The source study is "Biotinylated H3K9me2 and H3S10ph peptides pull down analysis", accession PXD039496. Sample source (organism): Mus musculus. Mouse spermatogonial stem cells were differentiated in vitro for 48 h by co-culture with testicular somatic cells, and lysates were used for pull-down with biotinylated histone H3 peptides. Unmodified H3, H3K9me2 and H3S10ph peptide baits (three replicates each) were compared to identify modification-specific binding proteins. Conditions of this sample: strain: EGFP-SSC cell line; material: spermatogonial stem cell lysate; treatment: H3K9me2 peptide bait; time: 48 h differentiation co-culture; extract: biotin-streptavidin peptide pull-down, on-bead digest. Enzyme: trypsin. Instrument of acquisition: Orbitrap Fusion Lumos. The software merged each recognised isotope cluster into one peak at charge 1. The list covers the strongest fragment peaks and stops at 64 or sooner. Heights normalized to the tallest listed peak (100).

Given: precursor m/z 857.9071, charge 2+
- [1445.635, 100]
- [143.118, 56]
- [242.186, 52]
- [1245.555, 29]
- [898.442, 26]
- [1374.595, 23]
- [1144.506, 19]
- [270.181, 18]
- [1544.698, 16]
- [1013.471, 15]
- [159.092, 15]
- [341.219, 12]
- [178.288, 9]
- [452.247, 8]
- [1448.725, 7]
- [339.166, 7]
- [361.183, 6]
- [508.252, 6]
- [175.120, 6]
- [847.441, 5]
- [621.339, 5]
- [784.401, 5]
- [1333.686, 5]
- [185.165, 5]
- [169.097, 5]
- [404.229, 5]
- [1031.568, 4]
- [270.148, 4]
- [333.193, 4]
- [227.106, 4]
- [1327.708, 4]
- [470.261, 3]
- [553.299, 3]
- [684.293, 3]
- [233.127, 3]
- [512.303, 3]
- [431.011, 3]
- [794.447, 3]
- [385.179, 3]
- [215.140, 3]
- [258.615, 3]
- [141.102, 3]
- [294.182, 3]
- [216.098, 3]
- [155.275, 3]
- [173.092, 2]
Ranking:
1) [+57.0215]-IVAETMDNYLFGER: 0.70
2) none of these: 0.30
Measured neutral mass: 1713.800 Da
Fragment ions: {"a_1+": 143.118, "y_1+": 175.120, "a_2+": 242.186, "b_2+": 270.181, "b_3+": 341.219, "y_3+": 361.183, "b_4-H2O+": 452.247, "b_4+": 470.261, "y_4+": 508.252, "b_5-H2O+": 553.299, "y_5+": 621.339, "y_6+": 784.401, "y_7+": 898.442, "y_8+": 1013.471, "y_9+": 1144.506, "y_10+": 1245.555, "y_11+": 1374.595, "y_12+": 1445.635, "y_13+": 1544.698}